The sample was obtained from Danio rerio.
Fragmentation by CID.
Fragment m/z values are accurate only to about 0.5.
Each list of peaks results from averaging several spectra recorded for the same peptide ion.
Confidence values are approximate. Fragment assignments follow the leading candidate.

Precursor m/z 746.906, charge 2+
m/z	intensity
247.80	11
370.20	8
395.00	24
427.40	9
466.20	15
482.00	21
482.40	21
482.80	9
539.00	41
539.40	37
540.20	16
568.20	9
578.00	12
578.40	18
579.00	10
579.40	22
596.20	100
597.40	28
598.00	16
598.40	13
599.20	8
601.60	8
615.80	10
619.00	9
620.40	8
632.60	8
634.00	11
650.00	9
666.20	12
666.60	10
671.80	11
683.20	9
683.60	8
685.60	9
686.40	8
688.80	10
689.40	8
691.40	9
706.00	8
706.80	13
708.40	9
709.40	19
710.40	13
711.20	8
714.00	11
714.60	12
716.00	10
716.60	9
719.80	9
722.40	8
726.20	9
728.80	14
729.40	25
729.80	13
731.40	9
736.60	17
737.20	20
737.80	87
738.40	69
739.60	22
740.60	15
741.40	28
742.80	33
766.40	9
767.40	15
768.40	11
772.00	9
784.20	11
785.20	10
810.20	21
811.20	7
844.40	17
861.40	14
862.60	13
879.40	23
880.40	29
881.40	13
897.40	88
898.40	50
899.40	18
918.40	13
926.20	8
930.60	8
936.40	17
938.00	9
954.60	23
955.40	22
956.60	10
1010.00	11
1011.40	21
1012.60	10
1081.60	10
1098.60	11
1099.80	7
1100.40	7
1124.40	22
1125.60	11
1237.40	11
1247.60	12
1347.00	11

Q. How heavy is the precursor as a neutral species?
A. Evaluating 2 × (m/z − 1.00728) gives 1491.797 Da.

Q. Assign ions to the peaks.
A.
y3 +M(ox)TK 395.00
y4 +S 482.00
y5 +G 539.00
y7 +LG 709.40
y8 +T 810.20
y11 +NIS 1124.40
y12 +I 1237.40
b7 683.20
b8 +T 784.20
b10 +LG 954.60
b11 +G 1011.40
b12 +S 1098.60
b5-NH3 466.20
b7-NH3 666.20
b8-H2O 766.40
b10-H2O 936.40
a6 568.20
y6 or b6 596.20
y9 or b9 897.40
parent-H2O^2 737.80
y8 iso1 811.20
b11 iso1 1012.60
y11 iso1 1125.60

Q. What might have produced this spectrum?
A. AAIINISTLGGSM(ox)TK
Probability correct: 99%

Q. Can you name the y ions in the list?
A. y3, y4, y5, y7, y8, y11 and y12.